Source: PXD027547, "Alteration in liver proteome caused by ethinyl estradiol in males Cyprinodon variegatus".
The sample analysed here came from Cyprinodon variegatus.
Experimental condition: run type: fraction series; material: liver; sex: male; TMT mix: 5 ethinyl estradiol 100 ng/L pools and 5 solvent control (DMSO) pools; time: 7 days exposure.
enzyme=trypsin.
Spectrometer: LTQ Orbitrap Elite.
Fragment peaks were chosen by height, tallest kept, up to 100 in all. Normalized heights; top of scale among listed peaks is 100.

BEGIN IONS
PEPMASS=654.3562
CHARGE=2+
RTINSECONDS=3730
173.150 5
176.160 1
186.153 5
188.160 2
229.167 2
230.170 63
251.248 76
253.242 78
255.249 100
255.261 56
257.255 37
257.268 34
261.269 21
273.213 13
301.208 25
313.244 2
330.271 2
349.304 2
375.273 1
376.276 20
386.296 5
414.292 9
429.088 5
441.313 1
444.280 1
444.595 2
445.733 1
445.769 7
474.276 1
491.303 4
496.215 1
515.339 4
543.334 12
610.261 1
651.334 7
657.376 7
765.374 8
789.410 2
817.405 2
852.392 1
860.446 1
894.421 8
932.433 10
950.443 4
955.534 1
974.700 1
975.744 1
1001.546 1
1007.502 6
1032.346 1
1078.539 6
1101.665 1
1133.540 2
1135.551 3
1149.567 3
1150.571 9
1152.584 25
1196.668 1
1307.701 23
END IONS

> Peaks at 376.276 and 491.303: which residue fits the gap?
The gap equals 115.027 and corresponds to aspartate (D), which has a residue mass of 115.027.

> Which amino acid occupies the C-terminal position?
Lysine, written K.

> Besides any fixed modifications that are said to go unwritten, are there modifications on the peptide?
Yes, record a TMT 6/10/11-plex tag on the N-terminus, carbamidomethylation on C5 and a TMT 6/10/11-plex tag on K7.

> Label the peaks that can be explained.
y1 at 376.276; y2 at 491.303; y3 at 651.334; y4 at 765.374; y5 at 894.421; y6 at 1007.502; b1 at 301.208; b2 at 414.292; b3 at 543.334; b4 at 657.376; b5 at 817.405; b6 at 932.433; y2-NH3 at 474.276; a1 at 273.213; a2 at 386.296; a3 at 515.339; a5 at 789.410; parent at 1307.701; intact tag at 230.170

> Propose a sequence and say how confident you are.
(+229.16)-ALENC(+57.02)DK(+229.16), near certain

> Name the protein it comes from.
peptidylprolyl isomerase (A0A3Q2FHQ3), residues 334 to 340 (shared; other genes: 2).

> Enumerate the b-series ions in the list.
b1, b2, b3, b4, b5 and b6.